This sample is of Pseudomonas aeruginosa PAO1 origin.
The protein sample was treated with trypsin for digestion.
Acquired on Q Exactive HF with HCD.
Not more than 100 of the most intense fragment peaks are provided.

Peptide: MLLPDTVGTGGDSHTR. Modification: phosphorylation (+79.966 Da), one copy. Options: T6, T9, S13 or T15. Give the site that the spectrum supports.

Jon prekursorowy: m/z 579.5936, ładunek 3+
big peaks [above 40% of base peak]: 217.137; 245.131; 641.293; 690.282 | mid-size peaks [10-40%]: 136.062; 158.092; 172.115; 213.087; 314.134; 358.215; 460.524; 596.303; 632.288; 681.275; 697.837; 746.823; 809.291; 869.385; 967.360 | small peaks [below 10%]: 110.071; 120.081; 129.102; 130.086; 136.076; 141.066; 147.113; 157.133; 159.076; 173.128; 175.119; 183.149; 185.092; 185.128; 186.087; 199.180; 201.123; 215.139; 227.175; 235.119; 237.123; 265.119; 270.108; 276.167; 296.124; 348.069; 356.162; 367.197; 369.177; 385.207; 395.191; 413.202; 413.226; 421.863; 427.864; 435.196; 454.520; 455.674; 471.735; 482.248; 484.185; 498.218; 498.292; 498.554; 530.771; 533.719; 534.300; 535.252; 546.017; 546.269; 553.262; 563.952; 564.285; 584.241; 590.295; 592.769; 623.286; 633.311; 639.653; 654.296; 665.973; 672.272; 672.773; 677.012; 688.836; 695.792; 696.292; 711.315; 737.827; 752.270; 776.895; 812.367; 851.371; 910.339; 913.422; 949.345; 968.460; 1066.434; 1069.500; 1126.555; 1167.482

It is S13, and not T15, that fits y2+ at 276.167 and y3+ at 413.226. The observation of y6+ at 752.270 and y7+ at 809.291 is consistent with S13 and inconsistent with T9. Agreement with y9++ at 484.185, y7+ at 809.291 and y9+ at 967.360 is found for S13 but not for T6. It sits on S13: MLLPDTVGTGGDS(+79.97)HTR.

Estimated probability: 0.99
Assigned peaks:
- 217.137: a2+
- 245.131: b2+
- 641.293: y13-H3PO4++
- 690.282: y13++
- 869.385: y9-H3PO4+
- 967.360: y9+
- 314.134: int PDT
- 460.524: y13+++
- 697.837: y14-H3PO4++
- 213.087: int PD
- 681.275: y13-H2O++
- 158.092: y1-NH3+
- 809.291: y7+
- 746.823: y14++
- 358.215: b3+
- 711.315: y7-H3PO4+
- 812.367: y8-H3PO4+
- 296.124: int PDT-H2O
- 484.185: y9++
- 535.252: y11-H3PO4++
- 949.345: y9-H2O+
- 910.339: y8+
- 175.119: y1+
- 584.241: y11++
- 1066.434: y10+
- 413.202: int PDTV
- 435.196: y9-H3PO4++
- 173.128: int TV-CO
- 110.071: immonium H
- 413.226: y3+
- 498.554: y14+++ M+1
- 1069.500: y11-H3PO4+
- 201.123: int TV
- 141.066: int GT-H2O
- 482.248: y4-H3PO4+
- 185.092: int PD-CO
- 455.674: y8++
- 752.270: y6+
- 968.460: y10-H3PO4+
- 654.296: y6-H3PO4+
- 199.180: int LL-CO
- 533.719: y10++
- 1167.482: y11+
- 592.769: y12-H3PO4++
- 498.218: y14+++
- 227.175: int LL
- 276.167: y2+
- 356.162: y7-H3PO4++
- 737.827: y14-H2O++
- 159.076: int GT